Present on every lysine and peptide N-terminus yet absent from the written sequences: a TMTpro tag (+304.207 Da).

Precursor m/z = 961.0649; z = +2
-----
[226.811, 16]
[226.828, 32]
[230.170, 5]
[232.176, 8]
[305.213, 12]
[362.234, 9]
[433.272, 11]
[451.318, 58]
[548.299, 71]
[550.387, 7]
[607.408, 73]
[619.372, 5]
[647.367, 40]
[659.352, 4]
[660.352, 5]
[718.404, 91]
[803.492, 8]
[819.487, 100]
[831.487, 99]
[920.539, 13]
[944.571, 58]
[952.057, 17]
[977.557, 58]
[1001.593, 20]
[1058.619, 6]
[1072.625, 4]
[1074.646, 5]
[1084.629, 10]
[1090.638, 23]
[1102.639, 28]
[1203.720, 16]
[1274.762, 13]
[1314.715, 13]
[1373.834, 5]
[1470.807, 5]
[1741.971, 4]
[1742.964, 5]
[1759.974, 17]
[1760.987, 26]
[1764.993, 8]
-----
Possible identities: {"GADVALIGTPDGVK": 0.99}
Precursor mass error: -1.3 ppm
Observed mass: 1920.115 Da
Peak labels: y_1 +K 451.318 | y_2 +V 550.387 | y_3 +G 607.408 | y_5 +PD 819.487 | y_6 +T 920.539 | y_7 +G 977.557 | y_8 +I 1090.638 | y_9 +L 1203.720 | y_10 +A 1274.762 | y_11 +V 1373.834 | b_1 +G 362.234 | b_2 +A 433.272 | b_3 +D 548.299 | b_4 +V 647.367 | b_5 +A 718.404 | b_6 +L 831.487 | b_7 +I 944.571 | b_8 +G 1001.593 | b_9 +T 1102.639 | b_11 +PD 1314.715 | b_13 +GV 1470.807 | y_8-H2O 1072.625 | b_9-H2O 1084.629 | a_4 619.372 | a_6 803.492 | a_9 1074.646 | p-H2O^2+ 952.057 | whole tag 305.213

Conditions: Digestion enzyme: trypsin. Acquisition instrument: Orbitrap Fusion Lumos.